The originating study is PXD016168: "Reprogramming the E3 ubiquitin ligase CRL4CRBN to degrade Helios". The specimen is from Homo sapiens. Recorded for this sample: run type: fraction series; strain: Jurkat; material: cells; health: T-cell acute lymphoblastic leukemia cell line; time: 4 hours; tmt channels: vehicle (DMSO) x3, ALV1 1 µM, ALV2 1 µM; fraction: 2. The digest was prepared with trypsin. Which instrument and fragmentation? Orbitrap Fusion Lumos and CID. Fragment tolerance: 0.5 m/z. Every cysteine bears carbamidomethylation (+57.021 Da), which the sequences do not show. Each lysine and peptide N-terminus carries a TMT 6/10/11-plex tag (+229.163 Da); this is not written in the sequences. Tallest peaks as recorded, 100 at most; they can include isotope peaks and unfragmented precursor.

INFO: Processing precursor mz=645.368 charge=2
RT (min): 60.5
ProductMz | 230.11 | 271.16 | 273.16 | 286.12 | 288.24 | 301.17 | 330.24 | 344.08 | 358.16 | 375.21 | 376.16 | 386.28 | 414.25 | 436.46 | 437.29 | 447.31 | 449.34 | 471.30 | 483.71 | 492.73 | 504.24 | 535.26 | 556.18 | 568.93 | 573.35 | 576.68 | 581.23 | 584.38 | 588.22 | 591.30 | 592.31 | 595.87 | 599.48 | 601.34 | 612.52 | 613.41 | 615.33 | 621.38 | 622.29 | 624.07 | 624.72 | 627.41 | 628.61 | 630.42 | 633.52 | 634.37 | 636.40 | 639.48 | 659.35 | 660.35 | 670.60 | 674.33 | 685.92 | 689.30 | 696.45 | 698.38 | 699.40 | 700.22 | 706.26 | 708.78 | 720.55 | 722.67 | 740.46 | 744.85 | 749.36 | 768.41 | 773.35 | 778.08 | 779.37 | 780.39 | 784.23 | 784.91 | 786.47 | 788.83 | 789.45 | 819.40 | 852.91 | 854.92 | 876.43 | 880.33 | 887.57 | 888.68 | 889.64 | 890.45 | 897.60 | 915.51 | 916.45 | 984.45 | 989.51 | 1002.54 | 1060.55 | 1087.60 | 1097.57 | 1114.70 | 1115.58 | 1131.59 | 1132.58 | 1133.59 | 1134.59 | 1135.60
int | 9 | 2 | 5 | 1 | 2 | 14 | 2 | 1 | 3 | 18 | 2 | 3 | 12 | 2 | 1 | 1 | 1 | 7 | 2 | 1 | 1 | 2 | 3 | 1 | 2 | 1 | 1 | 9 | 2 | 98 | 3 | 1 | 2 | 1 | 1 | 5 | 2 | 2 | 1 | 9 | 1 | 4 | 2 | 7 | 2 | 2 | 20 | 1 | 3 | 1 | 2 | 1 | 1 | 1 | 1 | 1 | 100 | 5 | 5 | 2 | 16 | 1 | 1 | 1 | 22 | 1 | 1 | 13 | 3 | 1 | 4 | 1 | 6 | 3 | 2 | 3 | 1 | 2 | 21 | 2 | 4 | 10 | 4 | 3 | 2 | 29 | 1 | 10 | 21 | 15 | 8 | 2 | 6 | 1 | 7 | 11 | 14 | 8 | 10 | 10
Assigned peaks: y3+ +SIR 375.21 | y5+ +SE 591.30 | y6+ +D 706.26 | y7+ +L 819.40 | y8+ +G 876.43 | y9+ +L 989.51 | b1+ +A 301.17 | b2+ +L 414.25 | b3+ +G 471.30 | b4+ +L 584.38 | b5+ +D 699.40 | b6+ +S 786.47 | b7+ +E 915.51 | b8+ +S 1002.54 | b9+ +I 1115.58 | y3-NH3+ 358.16 | b7-H2O+ 897.60 | b8-H2O+ 984.45 | b9-H2O+ 1097.57 | a1+ 273.16 | a2+ 386.28 | a7+ 887.57 | parent-H2O++ 636.40 | y3+ isotope 376.16 | y5+ isotope 592.31 | b5+ isotope 700.22 | b7+ isotope 916.45
Top candidate: ALGLDSESIR, probability 99%
Calculated monoisotopic mass: 1288.7190 Da
From protein: Zinc finger CCCH domain-containing protein 7B (ZC3H7B, Q9UGR2)
Residues whose order the peaks leave open: none